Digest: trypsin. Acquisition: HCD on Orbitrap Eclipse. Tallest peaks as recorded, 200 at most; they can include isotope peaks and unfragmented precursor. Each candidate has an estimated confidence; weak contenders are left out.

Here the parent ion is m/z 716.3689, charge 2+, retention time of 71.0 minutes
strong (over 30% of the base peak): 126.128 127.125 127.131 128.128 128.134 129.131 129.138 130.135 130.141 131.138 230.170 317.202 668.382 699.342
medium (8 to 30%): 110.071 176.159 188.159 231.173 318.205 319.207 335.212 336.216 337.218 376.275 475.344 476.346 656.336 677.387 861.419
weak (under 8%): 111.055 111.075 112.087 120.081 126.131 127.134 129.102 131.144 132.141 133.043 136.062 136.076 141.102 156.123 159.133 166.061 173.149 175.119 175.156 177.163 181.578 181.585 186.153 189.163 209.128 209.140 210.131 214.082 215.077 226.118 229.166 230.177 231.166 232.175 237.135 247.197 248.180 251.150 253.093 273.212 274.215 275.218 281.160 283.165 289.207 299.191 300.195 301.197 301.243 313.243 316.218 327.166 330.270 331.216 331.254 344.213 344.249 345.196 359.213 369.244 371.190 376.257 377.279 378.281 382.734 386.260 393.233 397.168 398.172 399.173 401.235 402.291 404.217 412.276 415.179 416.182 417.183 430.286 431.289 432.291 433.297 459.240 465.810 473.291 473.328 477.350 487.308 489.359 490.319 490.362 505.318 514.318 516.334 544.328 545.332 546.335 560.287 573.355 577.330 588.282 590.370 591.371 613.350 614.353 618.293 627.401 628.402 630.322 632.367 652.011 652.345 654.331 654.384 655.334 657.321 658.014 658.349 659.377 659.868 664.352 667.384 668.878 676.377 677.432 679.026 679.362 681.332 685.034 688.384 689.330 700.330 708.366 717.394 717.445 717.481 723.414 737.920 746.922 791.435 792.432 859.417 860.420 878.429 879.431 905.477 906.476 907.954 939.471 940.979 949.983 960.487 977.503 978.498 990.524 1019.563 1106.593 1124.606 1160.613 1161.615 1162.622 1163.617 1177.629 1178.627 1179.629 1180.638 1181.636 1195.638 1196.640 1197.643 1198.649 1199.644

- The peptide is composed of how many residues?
  Residues: 8.

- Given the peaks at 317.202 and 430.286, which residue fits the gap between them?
  The observed gap, 113.084, agrees with the residue mass of leucine or isoleucine (L/I), 113.084.

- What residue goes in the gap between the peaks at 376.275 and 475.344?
  Difference 99.069, in line with valine (V) (residue mass 99.068).

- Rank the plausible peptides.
    [+229.1629]-SINS[+79.9663]MDVK[+229.1629]	almost certain, 99%

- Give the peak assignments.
  376.275 is y(1), 475.344 is y(2), 590.370 is y(3), 317.202 is b(1), 430.286 is b(2), 544.328 is b(3), 412.276 is b(2)-H2O, 613.350 is b(4)-H3PO4, 859.417 is b(6)-H3PO4, 289.207 is a(1), 402.291 is a(2), 516.334 is a(3), 667.384 is precursor-H3PO4^2, 230.170 is cleaved tag, 126.128 is reporter, 126.131 is reporter, 127.125 is reporter, 127.131 is reporter, 127.134 is reporter, 128.128 is reporter, 128.134 is reporter, 129.131 is reporter, 129.138 is reporter, 130.135 is reporter, 130.141 is reporter, 131.138 is reporter, 131.144 is reporter, 132.141 is reporter isotope, 231.173 is cleaved tag isotope, 232.175 is cleaved tag 2nd isotope, 318.205 is b(1) isotope, 377.279 is y(1) isotope, 378.281 is y(1) 2nd isotope, 431.289 is b(2) isotope, 476.346 is y(2) isotope, 477.350 is y(2) 2nd isotope, 545.332 is b(3) isotope, 546.335 is b(3) 2nd isotope, 591.371 is y(3) isotope

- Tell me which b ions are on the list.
  b1, b2 and b3.

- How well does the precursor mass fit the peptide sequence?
  m/z calculated: 716.3696. Resulting error: -1.0 ppm.

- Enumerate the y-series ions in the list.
  y1, y2 and y3.

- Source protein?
  Uncharacterized protein MAL13P1.336 (MAL13P1.336, Q8ID39), residues 657 to 664.